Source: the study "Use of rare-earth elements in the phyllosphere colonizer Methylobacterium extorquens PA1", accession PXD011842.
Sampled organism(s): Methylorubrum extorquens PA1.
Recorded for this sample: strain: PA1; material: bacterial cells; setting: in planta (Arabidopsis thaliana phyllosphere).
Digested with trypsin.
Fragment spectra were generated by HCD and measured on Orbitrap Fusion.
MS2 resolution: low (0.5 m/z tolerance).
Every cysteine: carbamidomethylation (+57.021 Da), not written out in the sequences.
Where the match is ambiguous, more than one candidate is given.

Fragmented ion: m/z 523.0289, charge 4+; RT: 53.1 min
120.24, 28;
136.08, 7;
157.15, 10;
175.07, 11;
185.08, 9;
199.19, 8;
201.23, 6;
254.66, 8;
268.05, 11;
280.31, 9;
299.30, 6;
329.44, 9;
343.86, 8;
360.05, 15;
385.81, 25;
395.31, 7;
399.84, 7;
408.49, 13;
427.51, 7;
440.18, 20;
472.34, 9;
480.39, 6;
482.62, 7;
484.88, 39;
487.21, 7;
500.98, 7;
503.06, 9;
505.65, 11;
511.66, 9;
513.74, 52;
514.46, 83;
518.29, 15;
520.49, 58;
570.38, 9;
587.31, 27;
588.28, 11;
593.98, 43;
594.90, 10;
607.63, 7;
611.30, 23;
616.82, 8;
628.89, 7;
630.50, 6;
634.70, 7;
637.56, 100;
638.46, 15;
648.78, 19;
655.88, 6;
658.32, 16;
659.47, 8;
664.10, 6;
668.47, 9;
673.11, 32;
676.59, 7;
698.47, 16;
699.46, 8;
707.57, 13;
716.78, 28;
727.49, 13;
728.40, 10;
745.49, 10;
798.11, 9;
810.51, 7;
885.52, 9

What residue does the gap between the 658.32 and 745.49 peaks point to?
The gap comes to 87.17. The residue that fits is serine (S), residue mass 87.03.

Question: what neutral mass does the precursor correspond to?
2088.086 Da, calculated as (m/z − 1.00728) × 4.

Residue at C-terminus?
Arginine, R.

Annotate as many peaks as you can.
y1 +R = 175.07, y6 = 570.38, y9(2+) +LRE = 484.88, y10(2+) +A = 520.49, y11(2+) +F = 593.98, y12(2+) +S = 637.56, y13(2+) +A = 673.11, y14(2+) +S = 716.78, b4 = 440.18, b5 +F = 587.31, b6 +A = 658.32, b7 +S = 745.49, y1-18 = 157.15, imm. F = 120.24, b5 iso1 = 588.28, b6 iso1 = 659.47

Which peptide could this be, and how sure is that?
{"ARPDFASASFALREPGAAVR": "firm"}

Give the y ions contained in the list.
y1, y6, y9, y10, y11, y12, y13 and y14.

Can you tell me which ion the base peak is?
The peak at m/z 637.56 is assigned to y12(2+), which represents the last 12 residues (SFALREPGAAVR), charge 2+.

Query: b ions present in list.
b4, b5, b6 and b7.

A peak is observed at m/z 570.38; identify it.
m/z 570.38 is y6: the last 6 residues (PGAAVR), charge 1+.